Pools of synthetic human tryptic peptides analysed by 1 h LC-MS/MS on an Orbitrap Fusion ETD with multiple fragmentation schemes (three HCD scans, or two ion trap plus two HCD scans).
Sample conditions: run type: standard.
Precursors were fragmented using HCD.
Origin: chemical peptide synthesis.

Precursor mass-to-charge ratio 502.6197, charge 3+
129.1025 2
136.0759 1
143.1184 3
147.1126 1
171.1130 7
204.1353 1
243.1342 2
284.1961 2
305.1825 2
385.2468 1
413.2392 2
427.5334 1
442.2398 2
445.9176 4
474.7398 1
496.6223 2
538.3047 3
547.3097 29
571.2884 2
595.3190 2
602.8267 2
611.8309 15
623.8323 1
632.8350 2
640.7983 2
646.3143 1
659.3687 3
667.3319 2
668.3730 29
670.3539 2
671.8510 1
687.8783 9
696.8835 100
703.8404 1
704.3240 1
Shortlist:
1. LGLEPRAVVEHTGK, probability 99%
Mods: none | Monoisotopic mass: 1504.8362 Da | Cleavages seen: 10 of 13 | Neutral mass: 1504.837 Da
Fragment annotation: 129.10 [y1-H2O], 143.12 [a2], 147.11 [y1], 171.11 [b2], 204.14 [y2], 243.13 [int LE], 284.20 [b3], 305.18 [y3], 385.25 [a4], 413.24 [b4], 442.24 [y4], 445.92 [y12+++], 538.30 [y10-H2O++], 547.31 [y10++], 571.29 [y5], 602.83 [y11-H2O++], 611.83 [y11++], 659.37 [y12-H2O++], 668.37 [y12++], 670.35 [y6], 687.88 [y13-H2O++], 696.88 [y13++]